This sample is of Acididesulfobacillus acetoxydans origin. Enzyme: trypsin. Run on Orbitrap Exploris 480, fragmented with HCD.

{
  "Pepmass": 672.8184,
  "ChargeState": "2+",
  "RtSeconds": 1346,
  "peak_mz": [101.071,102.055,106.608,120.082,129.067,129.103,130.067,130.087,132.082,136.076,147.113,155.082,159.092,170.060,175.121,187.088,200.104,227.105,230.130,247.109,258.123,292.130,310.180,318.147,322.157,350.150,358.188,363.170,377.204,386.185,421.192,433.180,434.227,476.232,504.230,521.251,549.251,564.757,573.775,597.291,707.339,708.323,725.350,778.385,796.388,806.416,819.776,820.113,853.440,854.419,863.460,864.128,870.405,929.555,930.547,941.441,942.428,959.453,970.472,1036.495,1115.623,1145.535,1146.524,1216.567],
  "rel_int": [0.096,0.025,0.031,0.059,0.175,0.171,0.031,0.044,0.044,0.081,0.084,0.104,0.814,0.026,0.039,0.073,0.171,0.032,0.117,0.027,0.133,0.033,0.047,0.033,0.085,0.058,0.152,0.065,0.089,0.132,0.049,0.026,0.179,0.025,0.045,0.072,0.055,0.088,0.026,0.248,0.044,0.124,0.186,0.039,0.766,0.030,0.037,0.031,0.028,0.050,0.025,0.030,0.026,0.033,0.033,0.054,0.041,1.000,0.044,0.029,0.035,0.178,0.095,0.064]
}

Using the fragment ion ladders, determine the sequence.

From precursor m/z 672.8184 and charge 2+, the neutral mass comes to 1343.622 Da.

y ions, from the C-terminus, starting at water plus a proton (19.018):
y1 147.113: +128.095 = K
y3 377.204: +230.091 = a gap (could be E + T, or M + V, in either order)
y4 434.227: +57.023 = G
y5 597.291: +163.064 = Y
y6 725.350: +128.059 = Q
y7 796.388: +71.038 = A
y8 959.453: +163.065 = Y
y9 1145.535: +186.082 = W
y10 1216.567: +71.032 = A
Last y -> MH+ (whole peptide): 128.06 = a gap (could be Q, or A + G, in either order)

In the b series, reading runs from the N-terminus and begins at a proton (1.007):
b? 129.067: +128.060 = a gap (could be Q, or A + G, in either order)
b? 200.104: +71.037 = A
b? 386.185: +186.081 = W
b? 549.251: +163.066 = Y

So far the sequence reads <128.060>AWYAQYG<230.091>K, with masses in place of the unread parts.

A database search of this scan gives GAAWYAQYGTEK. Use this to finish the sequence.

The gap of 128.060 is GA, calculated 128.059.
The gap of 230.091 is TE, calculated 230.090.
Whole peptide: calculated 1343.615 Da, measured 1343.622.

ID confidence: 0.99
Labelled peaks:
* 147.113 = y1
* 377.204 = y3
* 434.227 = y4
* 597.291 = y5
* 725.350 = y6
* 796.388 = y7
* 959.453 = y8
* 1145.535 = y9
* 1216.567 = y10
* 129.067 = b2
* 200.104 = b3
* 386.185 = b4
* 549.251 = b5
* 129.103 = y1-H2O
* 130.087 = y1-NH3
* 707.339 = y6-H2O
* 708.323 = y6-NH3
* 778.385 = y7-H2O
* 941.441 = y8-H2O
* 942.428 = y8-NH3
* 564.757 = y9-NH3++
* 101.071 = a2
* 358.188 = a4
* 521.251 = a5
* 230.130 = internal-AW-CO
* 258.123 = internal-AW
* 292.130 = internal-QY
* 322.157 = internal-WY-CO
* 350.150 = internal-WY
* 363.170 = internal-YAQ
* 421.192 = internal-AWY
* 102.055 = imm. E
* 136.076 = imm. Y
* 159.092 = imm. W